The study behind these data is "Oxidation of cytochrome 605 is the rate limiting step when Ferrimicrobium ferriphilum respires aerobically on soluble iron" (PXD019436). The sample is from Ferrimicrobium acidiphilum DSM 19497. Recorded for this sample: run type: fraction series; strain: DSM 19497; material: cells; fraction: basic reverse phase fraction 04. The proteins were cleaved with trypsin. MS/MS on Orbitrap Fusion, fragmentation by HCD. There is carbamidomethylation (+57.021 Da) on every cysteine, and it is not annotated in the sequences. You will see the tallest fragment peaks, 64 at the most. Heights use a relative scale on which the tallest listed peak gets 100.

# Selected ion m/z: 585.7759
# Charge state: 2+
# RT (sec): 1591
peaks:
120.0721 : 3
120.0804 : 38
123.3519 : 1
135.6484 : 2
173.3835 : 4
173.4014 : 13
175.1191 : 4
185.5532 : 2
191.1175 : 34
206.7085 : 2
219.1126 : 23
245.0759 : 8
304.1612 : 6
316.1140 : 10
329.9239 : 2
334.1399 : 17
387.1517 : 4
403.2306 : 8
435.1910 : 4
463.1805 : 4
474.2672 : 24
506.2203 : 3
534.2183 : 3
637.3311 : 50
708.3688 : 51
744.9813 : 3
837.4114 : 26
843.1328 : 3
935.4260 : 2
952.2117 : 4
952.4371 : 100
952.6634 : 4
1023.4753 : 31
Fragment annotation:
| m/z | ion |
|---|---|
| 175.12 | y1 +R |
| 304.16 | y2 +E |
| 403.23 | y3 +V |
| 474.27 | y4 +A |
| 637.33 | y5 +Y |
| 708.37 | y6 +A |
| 837.41 | y7 +E |
| 952.44 | y8 +D |
| 1023.48 | y9 +A |
| 219.11 | b2 +FA |
| 334.14 | b3 +D |
| 463.18 | b4 +E |
| 534.22 | b5 +A |
| 191.12 | a2 |
| 435.19 | a4 |
| 245.08 | int. DE |
| 316.11 | int. ADE |
| 387.15 | int. ADEA |
| 120.08 | immonium F |
Leading candidate: FADEAYAVER
Est. probability: 99%
Other possibilities: n/a
Formula: C52H75N13O18
Error: +1.7 ppm
Explained intensity: 90%
Bonds covered: 9 of 9
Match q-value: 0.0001
Organism: Ferrimicrobium acidiphilum
Precursor neutral mass: 1169.537 Da
Order not fixed by the main ion series: none